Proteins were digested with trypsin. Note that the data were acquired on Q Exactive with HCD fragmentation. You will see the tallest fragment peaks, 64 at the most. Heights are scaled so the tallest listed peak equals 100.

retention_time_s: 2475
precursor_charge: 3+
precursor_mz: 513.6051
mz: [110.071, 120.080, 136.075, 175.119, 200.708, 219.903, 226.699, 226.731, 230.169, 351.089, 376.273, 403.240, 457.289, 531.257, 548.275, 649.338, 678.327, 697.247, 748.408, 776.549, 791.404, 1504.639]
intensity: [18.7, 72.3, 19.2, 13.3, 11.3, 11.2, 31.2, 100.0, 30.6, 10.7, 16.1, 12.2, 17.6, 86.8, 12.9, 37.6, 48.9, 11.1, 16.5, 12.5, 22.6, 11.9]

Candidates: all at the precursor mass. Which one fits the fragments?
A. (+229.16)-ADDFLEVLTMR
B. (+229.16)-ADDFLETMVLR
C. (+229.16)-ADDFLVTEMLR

Candidate C: (+229.16)-ADDFLVTEMLR.

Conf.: 0.99
Labelled peaks: 175.119 (y1), 548.275 (y4), 649.338 (y5), 748.408 (y6), 531.257 (b3), 678.327 (b4), 791.404 (b5), 120.080 (imm F), 230.169 (cleaved tag)